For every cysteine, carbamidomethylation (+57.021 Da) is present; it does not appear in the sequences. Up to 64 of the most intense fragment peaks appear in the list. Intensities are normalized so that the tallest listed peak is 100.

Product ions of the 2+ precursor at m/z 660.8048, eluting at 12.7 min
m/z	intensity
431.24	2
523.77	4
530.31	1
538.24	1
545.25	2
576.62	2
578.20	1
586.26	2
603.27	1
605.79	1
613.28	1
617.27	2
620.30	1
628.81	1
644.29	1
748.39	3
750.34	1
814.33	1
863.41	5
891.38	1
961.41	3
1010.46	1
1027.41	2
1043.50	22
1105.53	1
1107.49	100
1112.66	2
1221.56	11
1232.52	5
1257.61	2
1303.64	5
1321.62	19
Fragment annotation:
431.24: y3
530.31: y4
545.25: y9-H2O++
578.20: int. PM(+15.99)DAM(+15.99)
748.39: y6
863.41: y7
1010.46: y8
1043.50: y9-CH4SO
1107.49: y9
1221.56: y10
Best candidate: VNPM(+15.99)DAM(+15.99)VHFK (99%)
Modifications: oxidation on M4 and oxidation on M7; Chemical formula: C57H89N15O17S2; Monoisotopic mass: 1319.6002 Da; Bonds covered: 7 of 10; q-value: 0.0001; Neutral mass: 1319.595 Da; Order not fixed by the main ion series: A6-M7, H9-K11

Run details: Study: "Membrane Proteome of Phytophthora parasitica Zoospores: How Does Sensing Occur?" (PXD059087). Sample source (organism): Phytophthora nicotianae. Experimental condition: material: zoospore flagella membrane fraction; time: zoospore stage; medium: V8 liquid medium, then 2% water agar for 7 days, zoospores released in water; extract: membrane-enriched (Mem-PER), SDS-PAGE gel band in-gel tryptic digest. Protease used: trypsin. Instrument = timsTOF Pro.